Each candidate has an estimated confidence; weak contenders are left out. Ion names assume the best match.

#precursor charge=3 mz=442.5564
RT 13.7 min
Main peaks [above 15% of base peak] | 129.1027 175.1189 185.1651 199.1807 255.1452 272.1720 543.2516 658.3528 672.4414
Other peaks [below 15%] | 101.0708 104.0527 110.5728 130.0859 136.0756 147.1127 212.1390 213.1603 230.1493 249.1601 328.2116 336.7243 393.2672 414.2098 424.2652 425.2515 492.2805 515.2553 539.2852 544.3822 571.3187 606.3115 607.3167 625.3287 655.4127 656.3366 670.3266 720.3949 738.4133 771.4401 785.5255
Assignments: Q immonium at 101.07; M immonium at 104.05; y1-H2O at 129.10; y1-NH3 at 130.09; Y immonium at 136.08; y1 at 147.11; b3 at 414.21; a4 at 515.26; y4 at 539.29; b4 at 543.25; b5 at 656.34; y5 at 670.33
Suggested sequence: REQEIMTYQK - 0.99
PTMs: none | Molecular formula: C56H92N16O19S | Calculated monoisotopic mass: 1324.6445 Da | Precursor error: +2.1 ppm | Intensity explained: 25% | Bond coverage: 5 of 9 | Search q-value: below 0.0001 | Protein match: Outer membrane chaperone Skp (OmpH) (Celly_1948, F0RD69) | Location: 89-98 | Organism: Cellulophaga lytica

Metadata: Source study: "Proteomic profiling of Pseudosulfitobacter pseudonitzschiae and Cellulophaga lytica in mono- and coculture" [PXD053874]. The study covers Cellulophaga lytica and Pseudosulfitobacter pseudonitzschiae. Experimental condition: material: cells from agar colonies; medium: RMAR agar (1.2% agar). Proteolysis: trypsin. Instrument: Orbitrap Exploris 480; fragmentation: HCD.